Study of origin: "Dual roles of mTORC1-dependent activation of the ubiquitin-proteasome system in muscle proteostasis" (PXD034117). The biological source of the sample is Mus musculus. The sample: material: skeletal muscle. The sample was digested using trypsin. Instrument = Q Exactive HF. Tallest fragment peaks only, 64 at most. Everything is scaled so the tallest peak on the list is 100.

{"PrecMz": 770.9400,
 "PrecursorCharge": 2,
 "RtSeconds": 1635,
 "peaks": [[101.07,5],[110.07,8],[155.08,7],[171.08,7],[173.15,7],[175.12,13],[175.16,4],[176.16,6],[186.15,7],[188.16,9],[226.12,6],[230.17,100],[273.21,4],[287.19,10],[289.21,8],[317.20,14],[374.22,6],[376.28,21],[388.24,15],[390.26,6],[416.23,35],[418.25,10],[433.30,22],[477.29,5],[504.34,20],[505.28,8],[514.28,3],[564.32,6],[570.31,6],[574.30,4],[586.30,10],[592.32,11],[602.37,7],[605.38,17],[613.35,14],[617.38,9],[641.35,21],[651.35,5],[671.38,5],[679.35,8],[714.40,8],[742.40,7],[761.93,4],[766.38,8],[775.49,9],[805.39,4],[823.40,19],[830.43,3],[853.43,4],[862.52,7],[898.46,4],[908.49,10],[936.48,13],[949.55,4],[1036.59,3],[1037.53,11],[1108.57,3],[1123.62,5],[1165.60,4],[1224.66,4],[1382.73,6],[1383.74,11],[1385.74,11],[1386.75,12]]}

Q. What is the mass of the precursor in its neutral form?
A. 1539.865 Da, from (m/z − 1.00728) × 2.

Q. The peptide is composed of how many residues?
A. It has 12 residues.

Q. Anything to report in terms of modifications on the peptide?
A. Yes. Modification(s): a TMT 6/10/11-plex tag on the N-terminus and a TMT 6/10/11-plex tag on K12.

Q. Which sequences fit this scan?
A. [TMT6plex]-STSSSSGLTAGK[TMT6plex], secure

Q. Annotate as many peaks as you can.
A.
ion	m/z
tag ion	230.17
a1	289.21
b1	317.20
y1	376.28
a2	390.26
b2	418.25
y2	433.30
a3	477.29
y3	504.34
b3	505.28
a4	564.32
b4-H2O	574.30
b4	592.32
y4	605.38
a5	651.35
b5	679.35
p-H2O++	761.93
b6	766.38
y6	775.49
b7-H2O	805.39
b7	823.40
y7	862.52
a8	908.49
b8	936.48
y8	949.55
y9	1036.59
b9	1037.53
b10	1108.57
y10	1123.62
b11	1165.60
y11	1224.66

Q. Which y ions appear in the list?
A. y1, y2, y3, y4, y6, y7, y8, y9, y10 and y11.

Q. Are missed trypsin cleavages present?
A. Zero missed sites.